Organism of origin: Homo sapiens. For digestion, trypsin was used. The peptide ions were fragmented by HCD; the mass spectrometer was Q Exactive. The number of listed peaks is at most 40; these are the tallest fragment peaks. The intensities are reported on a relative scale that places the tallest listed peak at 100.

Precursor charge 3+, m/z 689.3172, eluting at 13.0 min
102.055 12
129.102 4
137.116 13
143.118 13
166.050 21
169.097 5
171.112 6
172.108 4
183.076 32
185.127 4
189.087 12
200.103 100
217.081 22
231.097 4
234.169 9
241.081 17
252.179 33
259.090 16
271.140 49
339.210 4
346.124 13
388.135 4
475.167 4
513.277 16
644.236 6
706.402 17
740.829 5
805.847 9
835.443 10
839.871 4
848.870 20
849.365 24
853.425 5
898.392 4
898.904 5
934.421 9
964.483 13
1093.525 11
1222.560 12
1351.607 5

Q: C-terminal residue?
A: K, lysine.

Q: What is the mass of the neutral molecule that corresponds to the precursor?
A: The calculation (m/z − 1.00728) × 3 returns 2064.930 Da.

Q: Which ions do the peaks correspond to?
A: 252.179 (y2), 339.210 (y3), 513.277 (y5), 706.402 (y7), 835.443 (y8), 964.483 (y9), 1093.525 (y10), 1222.560 (y11), 1351.607 (y12), 740.829 (y13++), 848.870 (y15++), 898.392 (y16++), 200.103 (b2), 271.140 (b3), 137.116 (y1-H2O), 234.169 (y2-H2O), 839.871 (y15-H2O++), 183.076 (b2-NH3), 172.108 (a2), 143.118 (int AV-CO), 171.112 (int AV), 189.087 (int SE-CO), 217.081 (int SE), 231.097 (int EE-CO), 241.081 (int EE-H2O), 259.090 (int EE), 346.124 (int SEE), 388.135 (int EEE), 475.167 (int SEEE), 102.055 (imm E), 849.365 (y15++ M+1)

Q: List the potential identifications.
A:
1) AQAVSEEEEEEEGK(+8)SSSPK(+8) | 99%